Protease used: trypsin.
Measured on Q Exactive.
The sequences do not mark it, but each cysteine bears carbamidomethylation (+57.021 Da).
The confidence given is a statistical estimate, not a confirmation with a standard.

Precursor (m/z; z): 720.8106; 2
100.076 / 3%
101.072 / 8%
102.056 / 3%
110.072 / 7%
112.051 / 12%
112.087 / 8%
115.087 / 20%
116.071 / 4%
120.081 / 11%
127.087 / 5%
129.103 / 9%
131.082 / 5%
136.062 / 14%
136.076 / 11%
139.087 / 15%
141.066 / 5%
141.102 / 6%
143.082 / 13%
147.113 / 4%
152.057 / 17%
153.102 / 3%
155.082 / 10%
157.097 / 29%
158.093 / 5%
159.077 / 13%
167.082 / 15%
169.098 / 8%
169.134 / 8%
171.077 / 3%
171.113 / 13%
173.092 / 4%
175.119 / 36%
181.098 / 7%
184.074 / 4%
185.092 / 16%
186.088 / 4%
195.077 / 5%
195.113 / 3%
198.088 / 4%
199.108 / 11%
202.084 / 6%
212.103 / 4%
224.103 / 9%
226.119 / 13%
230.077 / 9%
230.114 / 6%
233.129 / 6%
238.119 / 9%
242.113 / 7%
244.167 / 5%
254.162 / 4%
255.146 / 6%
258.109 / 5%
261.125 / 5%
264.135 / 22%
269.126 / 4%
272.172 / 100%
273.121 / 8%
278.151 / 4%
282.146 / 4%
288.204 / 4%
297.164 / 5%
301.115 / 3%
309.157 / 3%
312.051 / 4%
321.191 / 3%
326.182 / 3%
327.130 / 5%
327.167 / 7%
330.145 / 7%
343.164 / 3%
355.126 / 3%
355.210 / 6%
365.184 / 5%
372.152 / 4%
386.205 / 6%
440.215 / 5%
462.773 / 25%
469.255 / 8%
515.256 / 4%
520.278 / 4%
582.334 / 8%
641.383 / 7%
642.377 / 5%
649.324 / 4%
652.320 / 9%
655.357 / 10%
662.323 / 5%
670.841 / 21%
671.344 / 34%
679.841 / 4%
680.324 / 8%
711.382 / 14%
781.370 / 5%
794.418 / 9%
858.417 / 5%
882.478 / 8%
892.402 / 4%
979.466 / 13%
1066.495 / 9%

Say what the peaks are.
imm. E: 102.056
imm. R-NH3: 112.087
a2: 115.087
b2: 143.082
y1-NH3: 158.093
y1: 175.119
a3: 230.114
y2-H2O: 254.162
y2-NH3: 255.146
b3: 258.109
y2: 272.172
int(ADN): 301.115
int(DNL): 343.164
b4-NH3: 355.126
y3-H3PO4: 355.210
b4: 372.152
y4-H3PO4: 469.255
y5-H3PO4: 582.334
y6-H3PO4: 711.382
y7-H3PO4: 858.417

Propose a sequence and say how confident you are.
AADNLM(+15.99)ELNT(+79.97)PR
Confidence in the match: 99%
Other contenders: none